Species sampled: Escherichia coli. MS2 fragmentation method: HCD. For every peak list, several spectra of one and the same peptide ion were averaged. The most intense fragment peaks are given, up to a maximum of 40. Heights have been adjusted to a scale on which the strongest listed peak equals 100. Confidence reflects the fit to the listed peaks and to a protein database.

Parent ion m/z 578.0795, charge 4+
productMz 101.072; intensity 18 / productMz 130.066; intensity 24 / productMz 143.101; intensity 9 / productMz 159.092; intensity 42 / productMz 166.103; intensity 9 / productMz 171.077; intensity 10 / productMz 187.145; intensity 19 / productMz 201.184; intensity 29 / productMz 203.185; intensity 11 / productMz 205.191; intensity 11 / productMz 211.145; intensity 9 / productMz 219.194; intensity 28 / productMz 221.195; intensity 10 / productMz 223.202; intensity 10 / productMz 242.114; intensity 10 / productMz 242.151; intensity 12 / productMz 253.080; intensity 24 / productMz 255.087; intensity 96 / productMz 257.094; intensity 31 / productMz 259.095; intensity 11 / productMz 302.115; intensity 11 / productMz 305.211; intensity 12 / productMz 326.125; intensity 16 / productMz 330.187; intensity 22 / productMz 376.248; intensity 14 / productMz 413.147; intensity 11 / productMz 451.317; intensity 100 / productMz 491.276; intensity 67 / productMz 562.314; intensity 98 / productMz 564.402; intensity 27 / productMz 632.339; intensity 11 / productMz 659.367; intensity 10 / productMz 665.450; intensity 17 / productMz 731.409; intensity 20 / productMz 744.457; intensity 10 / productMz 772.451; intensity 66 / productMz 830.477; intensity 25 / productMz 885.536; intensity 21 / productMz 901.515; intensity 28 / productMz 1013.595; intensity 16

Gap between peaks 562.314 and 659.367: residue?
A difference of 97.053 is observed; it matches proline (P), residue mass 97.053.

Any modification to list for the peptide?
Yes. Mods: an iTRAQ 8-plex tag on the N-terminus and an iTRAQ 8-plex tag on K16.

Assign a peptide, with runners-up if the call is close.
1) [iTRAQ8plex]-ADAPLIQWDATSATLK[iTRAQ8plex] | 99%

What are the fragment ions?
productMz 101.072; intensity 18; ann Q immonium / productMz 130.066; intensity 24; ann none / productMz 143.101; intensity 9; ann none / productMz 159.092; intensity 42; ann W immonium / productMz 166.103; intensity 9; ann none / productMz 171.077; intensity 10; ann none / productMz 187.145; intensity 19; ann none / productMz 201.184; intensity 29; ann none / productMz 203.185; intensity 11; ann none / productMz 205.191; intensity 11; ann none / productMz 211.145; intensity 9; ann int. PL / productMz 219.194; intensity 28; ann none / productMz 221.195; intensity 10; ann none / productMz 223.202; intensity 10; ann none / productMz 242.114; intensity 10; ann none / productMz 242.151; intensity 12; ann int. IQ / productMz 253.080; intensity 24; ann none / productMz 255.087; intensity 96; ann none / productMz 257.094; intensity 31; ann none / productMz 259.095; intensity 11; ann none / productMz 302.115; intensity 11; ann int. WD / productMz 305.211; intensity 12; ann tag ion / productMz 326.125; intensity 16; ann none / productMz 330.187; intensity 22; ann none / productMz 376.248; intensity 14; ann b1 / productMz 413.147; intensity 11; ann none / productMz 451.317; intensity 100; ann y1 / productMz 491.276; intensity 67; ann b2 / productMz 562.314; intensity 98; ann b3 / productMz 564.402; intensity 27; ann y2 / productMz 632.339; intensity 11; ann none / productMz 659.367; intensity 10; ann b4 / productMz 665.450; intensity 17; ann y3 / productMz 731.409; intensity 20; ann none / productMz 744.457; intensity 10; ann a5 / productMz 772.451; intensity 66; ann b5 / productMz 830.477; intensity 25; ann none / productMz 885.536; intensity 21; ann b6 / productMz 901.515; intensity 28; ann none / productMz 1013.595; intensity 16; ann b7

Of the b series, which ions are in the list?
b1, b2, b3, b4, b5, b6 and b7.

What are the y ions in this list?
y1, y2 and y3.

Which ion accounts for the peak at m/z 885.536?
The ion b6 gives the peak at m/z 885.536; it corresponds to the first 6 residues (ADAPLI), charge 1+.

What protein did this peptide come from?
Cytidine deaminase (cdd, P0ABF6), residues 266 to 281.